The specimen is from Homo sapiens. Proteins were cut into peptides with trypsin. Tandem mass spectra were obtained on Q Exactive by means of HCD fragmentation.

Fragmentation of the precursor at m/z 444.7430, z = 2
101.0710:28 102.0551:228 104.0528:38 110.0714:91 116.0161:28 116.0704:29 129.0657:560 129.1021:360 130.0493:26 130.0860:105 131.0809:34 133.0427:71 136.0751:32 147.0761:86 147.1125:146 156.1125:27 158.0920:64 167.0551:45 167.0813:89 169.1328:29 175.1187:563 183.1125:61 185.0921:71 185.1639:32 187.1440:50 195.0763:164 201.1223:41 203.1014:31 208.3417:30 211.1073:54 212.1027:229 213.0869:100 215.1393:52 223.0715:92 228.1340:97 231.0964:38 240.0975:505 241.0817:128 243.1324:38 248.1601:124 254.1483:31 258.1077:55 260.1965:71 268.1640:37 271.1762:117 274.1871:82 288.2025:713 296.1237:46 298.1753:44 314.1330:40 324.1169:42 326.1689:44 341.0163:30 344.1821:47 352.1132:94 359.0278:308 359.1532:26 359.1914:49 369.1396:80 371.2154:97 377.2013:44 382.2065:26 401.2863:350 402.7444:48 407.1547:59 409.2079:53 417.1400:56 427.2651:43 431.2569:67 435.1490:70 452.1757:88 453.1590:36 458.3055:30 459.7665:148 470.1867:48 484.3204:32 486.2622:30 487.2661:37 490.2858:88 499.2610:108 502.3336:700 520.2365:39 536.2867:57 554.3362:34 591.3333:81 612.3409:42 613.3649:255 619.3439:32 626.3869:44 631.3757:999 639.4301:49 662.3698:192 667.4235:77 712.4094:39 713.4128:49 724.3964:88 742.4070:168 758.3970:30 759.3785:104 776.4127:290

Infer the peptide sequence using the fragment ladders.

At charge 2+, a precursor m/z of 444.7430 gives a neutral mass of 887.471 Da.

With water plus a proton (19.018) as the starting point, the y ladder from the C-terminus reads:
y1 175.1187: +156.1009 = R
y2 288.2025: +113.0838 = L/I
y3 401.2863: +113.0838 = L/I
y4 502.3336: +101.0473 = T
y5 631.3757: +129.0421 = E
The whole peptide (MH+) lies 257.10 above the last y ion, matching possibly A + W, or C(+57.02) + P, or E + Q

What the steps support is [257.10]ETLLR; they leave the rest open. L stands for leucine or isoleucine, which have the same mass.

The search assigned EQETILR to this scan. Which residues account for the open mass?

EQ accounts for the 257.10 gap (calc. 257.101).
Total: 887.471 Da calculated, 887.471 Da from the precursor.

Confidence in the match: 98%
Assigned peaks: 175.1187 is y1, 288.2025 is y2, 401.2863 is y3, 502.3336 is y4, 631.3757 is y5, 258.1077 is b2, 158.0920 is y1-NH3, 271.1762 is y2-NH3, 484.3204 is y4-H2O, 613.3649 is y5-H2O, 742.4070 is y6-NH3, 371.2154 is y6-H2O(2+), 240.0975 is b2-H2O, 241.0817 is b2-NH3, 369.1396 is b3-H2O, 470.1867 is b4-H2O, 102.0551 is a1, 359.1532 is a3, 187.1440 is int TI-CO, 203.1014 is int ET-CO, 213.0869 is int ET-H2O, 215.1393 is int TI, 231.0964 is int ET, 326.1689 is int ETI-H2O, 344.1821 is int ETI, 101.0710 is imm(Q)